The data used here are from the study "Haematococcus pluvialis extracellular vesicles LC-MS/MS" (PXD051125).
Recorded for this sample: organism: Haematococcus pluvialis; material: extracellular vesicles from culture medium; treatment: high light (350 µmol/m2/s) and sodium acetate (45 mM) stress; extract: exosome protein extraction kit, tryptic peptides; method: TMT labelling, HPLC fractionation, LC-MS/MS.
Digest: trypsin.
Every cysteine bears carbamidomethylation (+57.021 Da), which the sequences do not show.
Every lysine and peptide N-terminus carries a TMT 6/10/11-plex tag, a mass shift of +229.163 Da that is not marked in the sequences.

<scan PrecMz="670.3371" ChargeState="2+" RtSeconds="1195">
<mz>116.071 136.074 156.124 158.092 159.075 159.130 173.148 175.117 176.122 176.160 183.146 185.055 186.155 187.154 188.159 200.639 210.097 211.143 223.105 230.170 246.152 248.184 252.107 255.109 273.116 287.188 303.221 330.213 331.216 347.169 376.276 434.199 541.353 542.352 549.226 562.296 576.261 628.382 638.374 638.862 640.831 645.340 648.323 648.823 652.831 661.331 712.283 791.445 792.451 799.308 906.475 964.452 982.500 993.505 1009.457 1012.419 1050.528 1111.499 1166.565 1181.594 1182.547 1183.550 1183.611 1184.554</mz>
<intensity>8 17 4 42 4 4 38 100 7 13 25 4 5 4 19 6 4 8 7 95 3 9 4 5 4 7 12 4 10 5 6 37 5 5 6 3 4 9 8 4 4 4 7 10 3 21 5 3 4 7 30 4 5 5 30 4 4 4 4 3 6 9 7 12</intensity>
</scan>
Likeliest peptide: TPISYDSGDR
How sure: 99%
Mods: only the fixed ones | Molecular formula: C54[13C]4H91N14[15N]O21 | Bond coverage: 8 of 9 | From protein: protein disulfide-isomerase (HaLaN_25898, A0A699ZX91) | Position in protein: 397-406 | Observed mass: 1338.660 Da | Residues the ladder does not order: P2-I3
Peak identities: y1+ at 175.117 | cleaved tag at 230.170 | y1-NH3+ at 158.092 | y4+ at 434.199 | y9+ at 1009.457 | b6+ at 906.475 | precursor-H2O++ at 661.331 | imm(Y) at 136.074 | a1+ at 303.221 | b1+ at 331.216 | b4+ at 628.382 | int. PI at 211.143 | y1+ isotope at 176.122 | y7+ at 799.308 | y5+ at 549.226 | y6+ at 712.283 | b7+ at 993.505 | y3+ at 347.169 | b3+ at 541.353 | b8+ at 1050.528 | y2-NH3+ at 273.116 | int. PISYD at 576.261 | b5+ at 791.445